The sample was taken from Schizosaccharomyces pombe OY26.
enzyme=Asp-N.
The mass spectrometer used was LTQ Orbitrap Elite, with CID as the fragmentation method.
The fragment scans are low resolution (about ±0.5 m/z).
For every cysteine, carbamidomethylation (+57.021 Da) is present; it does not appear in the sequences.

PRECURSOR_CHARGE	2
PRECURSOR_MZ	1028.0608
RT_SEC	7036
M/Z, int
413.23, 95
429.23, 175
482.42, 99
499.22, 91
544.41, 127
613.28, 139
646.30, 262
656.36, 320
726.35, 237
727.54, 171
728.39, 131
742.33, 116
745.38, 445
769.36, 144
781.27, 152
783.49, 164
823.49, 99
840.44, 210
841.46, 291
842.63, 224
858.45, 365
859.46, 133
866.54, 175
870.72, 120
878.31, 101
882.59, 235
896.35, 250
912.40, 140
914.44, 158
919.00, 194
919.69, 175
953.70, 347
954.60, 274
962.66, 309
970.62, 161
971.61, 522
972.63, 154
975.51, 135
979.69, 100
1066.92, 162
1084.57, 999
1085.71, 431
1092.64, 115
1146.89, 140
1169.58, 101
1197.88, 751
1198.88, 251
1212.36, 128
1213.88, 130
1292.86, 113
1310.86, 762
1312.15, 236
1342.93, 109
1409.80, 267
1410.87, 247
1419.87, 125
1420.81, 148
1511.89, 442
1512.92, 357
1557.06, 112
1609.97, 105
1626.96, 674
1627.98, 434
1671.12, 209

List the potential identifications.
DPTANFVIINQKGIDPLSL
P(correct): 99%

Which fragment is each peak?
ion	m/z
y4	429.23
y5	544.41
y9	970.62
y10	1084.57
y11	1197.88
y12	1310.86
y12(2+)	656.36
y13	1409.80
y14	1557.06
y15	1671.12
b5	499.22
b6	646.30
b7	745.38
b8	858.45
b9	971.61
b11	1213.88
b14	1511.89
b15	1626.96
b18(2+)	962.66
y12-H2O	1292.86
b5-NH3	482.42
b8-H2O	840.44
b8-NH3	841.46
b15-NH3	1609.97
b8 M+1	859.46
b9 M+1	972.63
y11 M+1	1198.88
y13 M+1	1410.87
b14 M+1	1512.92
b15 M+1	1627.98

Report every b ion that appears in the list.
b5, b6, b7, b8, b9, b11, b14, b15 and b18.

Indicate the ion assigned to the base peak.
Ion y10 is the peak at m/z 1084.57: the last 10 residues (NQKGIDPLSL), charge 1+.

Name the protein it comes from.
T-complex protein 1 subunit zeta (cct6, O94515), residues 283 to 301.